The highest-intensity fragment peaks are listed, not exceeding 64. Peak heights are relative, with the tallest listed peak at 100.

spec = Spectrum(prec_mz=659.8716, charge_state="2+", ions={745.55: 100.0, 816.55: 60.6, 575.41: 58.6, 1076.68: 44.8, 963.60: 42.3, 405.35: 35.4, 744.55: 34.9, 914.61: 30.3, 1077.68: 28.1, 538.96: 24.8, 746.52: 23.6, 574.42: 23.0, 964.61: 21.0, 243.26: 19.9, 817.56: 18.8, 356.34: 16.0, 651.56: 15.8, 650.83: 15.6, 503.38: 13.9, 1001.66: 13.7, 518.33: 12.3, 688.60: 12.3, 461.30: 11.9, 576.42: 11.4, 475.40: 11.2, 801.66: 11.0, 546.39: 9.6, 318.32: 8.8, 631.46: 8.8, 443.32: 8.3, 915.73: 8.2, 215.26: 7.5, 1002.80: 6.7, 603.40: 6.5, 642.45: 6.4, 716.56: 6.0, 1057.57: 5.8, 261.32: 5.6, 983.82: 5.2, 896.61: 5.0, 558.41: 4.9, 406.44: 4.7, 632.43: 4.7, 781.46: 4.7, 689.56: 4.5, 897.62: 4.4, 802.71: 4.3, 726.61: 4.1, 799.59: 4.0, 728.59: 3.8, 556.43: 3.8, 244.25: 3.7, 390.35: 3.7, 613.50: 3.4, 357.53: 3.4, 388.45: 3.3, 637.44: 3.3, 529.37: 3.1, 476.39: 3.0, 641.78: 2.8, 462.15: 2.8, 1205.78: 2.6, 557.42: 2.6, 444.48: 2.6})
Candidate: IELFAGLGISGNK [0.99]
Monoisotopic mass: 1317.7293 Da
Mass error: -0.5 ppm
Peak labels:
m/z 745.55: y8
m/z 816.55: y9
m/z 575.41: y6
m/z 1076.68: y11
m/z 963.60: y10
m/z 405.35: y4
m/z 744.55: b7
m/z 914.61: b9
m/z 1077.68: y11 M+1
m/z 538.96: y11++
m/z 746.52: y8 M+1
m/z 574.42: b5
m/z 964.61: y10 M+1
m/z 243.26: b2
m/z 817.56: y9 M+1
m/z 356.34: b3
m/z 650.83: precursor-H2O++
m/z 503.38: b4
m/z 1001.66: b10
m/z 518.33: y5
m/z 688.60: y7
m/z 576.42: y6 M+1
m/z 475.40: a4
m/z 801.66: b8
m/z 546.39: a5
m/z 318.32: y3
m/z 631.46: b6
m/z 915.73: b9 M+1
m/z 215.26: a2
m/z 1002.80: b10 M+1
m/z 716.56: a7
m/z 261.32: y2
m/z 896.61: b9-H2O
m/z 558.41: y6-NH3
m/z 406.44: y4 M+1
m/z 632.43: b6 M+1
m/z 689.56: y7 M+1
m/z 802.71: b8 M+1
m/z 726.61: b7-H2O
m/z 799.59: y9-NH3
m/z 556.43: b5-H2O
m/z 613.50: b6-H2O
m/z 357.53: b3 M+1
m/z 1205.78: y12

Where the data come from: Species in the dataset: Bathymodiolus thermophilus and Bathymodiolus azoricus. Sample details: material: gill tissue. The protease here was trypsin. Expect fragment mass errors of up to 0.5 m/z.